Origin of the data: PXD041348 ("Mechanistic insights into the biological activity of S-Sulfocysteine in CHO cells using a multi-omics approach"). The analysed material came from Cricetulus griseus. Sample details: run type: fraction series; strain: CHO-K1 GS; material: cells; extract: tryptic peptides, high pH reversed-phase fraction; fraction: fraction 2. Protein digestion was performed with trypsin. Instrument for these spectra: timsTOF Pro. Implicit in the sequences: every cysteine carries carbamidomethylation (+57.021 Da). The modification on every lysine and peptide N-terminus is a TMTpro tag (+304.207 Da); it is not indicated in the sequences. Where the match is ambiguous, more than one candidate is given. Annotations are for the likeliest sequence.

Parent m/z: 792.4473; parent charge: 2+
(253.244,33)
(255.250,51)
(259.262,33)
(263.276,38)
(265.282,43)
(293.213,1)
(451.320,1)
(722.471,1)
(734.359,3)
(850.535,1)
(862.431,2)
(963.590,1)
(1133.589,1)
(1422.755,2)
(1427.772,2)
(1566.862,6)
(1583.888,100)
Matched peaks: 451.320 y1 +K | 722.471 y4 +GLT | 850.535 y5 +Q | 734.359 b4 | 862.431 b5 +Q | 1133.589 b8 +GLT | 1583.888 prec
Candidate peptides:
  GQEDQGLTK [likely, 70%]
  none of these [unlikely, 30%]
Observed mass: 1582.880 Da